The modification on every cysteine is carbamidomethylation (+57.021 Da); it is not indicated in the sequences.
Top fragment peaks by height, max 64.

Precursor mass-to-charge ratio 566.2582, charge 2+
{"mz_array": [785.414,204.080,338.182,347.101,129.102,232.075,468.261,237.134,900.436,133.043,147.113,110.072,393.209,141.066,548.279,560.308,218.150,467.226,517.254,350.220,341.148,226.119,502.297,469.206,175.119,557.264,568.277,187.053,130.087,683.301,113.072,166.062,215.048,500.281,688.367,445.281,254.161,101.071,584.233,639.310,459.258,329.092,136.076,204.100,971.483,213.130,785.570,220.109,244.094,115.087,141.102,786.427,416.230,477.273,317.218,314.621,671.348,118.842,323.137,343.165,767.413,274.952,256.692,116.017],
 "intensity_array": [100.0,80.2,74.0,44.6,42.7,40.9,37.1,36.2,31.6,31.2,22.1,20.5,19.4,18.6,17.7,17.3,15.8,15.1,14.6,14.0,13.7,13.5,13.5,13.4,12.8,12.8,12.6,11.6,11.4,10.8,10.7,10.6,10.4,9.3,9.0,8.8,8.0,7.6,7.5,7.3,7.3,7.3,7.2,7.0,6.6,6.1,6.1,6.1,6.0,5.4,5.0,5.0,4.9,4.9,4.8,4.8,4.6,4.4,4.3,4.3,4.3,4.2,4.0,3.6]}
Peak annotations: y1 (147.113) | y2 (218.150) | y3 (317.218) | y4 (445.281) | y5 (560.308) | y6 (688.367) | y7 (785.414) | y7^2 (393.209) | y8 (900.436) | y9 (971.483) | b2 (232.075) | b3 (347.101) | y1-H2O (129.102) | y1-NH3 (130.087) | y6-NH3 (671.348) | y7-H2O (767.413) | b3-H2O (329.092) | a1 (133.043) | a2 (204.080) | precursor-H2O^2 (557.264) | int(PQ) (226.119) | int(QD) (244.094) | int(DPQ) (341.148) | int(PQDQ) (469.206) | int(PQDQVA) (639.310) | immonium Q (101.071)
Peptide call: CADPQDQVAK [99%]
Monoisotopic mass: 1130.5026 Da
Mass error: -0.7 ppm
Explained intensity: 56%
Backbone bonds with an ion: 9 of 9
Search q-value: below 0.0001
Taxon: Mus musculus
Precursor neutral mass: 1130.502 Da

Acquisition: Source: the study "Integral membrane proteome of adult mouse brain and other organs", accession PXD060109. The sample was taken from Mus musculus. The sample: genotype: wild type; material: spleen; extract: integral membrane fraction (carbonate-extracted); time: adult. Cleaved with trypsin.